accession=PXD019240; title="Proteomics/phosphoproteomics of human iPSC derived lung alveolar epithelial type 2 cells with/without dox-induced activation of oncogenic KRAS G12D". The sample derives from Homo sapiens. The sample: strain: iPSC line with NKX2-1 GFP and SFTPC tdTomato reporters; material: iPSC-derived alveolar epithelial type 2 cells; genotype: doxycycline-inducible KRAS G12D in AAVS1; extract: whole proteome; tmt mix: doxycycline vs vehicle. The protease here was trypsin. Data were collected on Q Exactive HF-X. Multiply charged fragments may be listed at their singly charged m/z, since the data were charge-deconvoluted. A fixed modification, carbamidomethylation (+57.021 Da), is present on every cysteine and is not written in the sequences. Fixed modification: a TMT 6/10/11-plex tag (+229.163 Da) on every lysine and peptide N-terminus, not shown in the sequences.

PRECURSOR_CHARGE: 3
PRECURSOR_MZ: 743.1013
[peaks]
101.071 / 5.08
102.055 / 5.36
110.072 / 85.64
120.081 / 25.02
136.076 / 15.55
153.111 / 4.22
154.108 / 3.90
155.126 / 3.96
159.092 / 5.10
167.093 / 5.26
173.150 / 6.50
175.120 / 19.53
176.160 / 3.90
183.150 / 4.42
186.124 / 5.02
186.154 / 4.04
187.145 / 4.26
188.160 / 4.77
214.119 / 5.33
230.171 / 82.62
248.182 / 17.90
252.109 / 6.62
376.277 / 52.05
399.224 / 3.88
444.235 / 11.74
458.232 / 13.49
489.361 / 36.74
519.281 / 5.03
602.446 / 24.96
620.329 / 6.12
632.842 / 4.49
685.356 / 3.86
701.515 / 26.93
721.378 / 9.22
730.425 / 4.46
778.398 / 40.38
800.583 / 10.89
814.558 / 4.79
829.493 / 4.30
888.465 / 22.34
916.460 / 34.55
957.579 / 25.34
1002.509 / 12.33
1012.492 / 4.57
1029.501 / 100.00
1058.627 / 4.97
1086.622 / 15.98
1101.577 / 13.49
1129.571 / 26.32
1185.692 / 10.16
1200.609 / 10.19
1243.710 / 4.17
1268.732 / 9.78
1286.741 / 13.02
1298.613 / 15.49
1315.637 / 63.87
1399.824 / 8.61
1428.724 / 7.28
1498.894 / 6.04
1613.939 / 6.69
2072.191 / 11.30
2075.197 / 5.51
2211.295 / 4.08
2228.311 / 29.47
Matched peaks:
- b8, 1029.501
- imm(H), 110.072
- cleaved tag, 230.171
- y1, 376.277
- b6, 778.398
- y2, 489.361
- y4, 701.515
- y3, 602.446
- b7^2, 458.232
- y5, 800.583
- b5, 721.378
- b4, 620.329
- b3, 519.281
- int VADL, 399.224
Best match: GTMTTGHNVADLVVILK (0.99)
Calculated mass: 2226.2812 Da; Explained intensity: 47%; Protein: Interleukin enhancer-binding factor 2 (ILF2, Q12905); Taxon: Homo sapiens; Residues the ladder does not order: G1-M3, V9-L12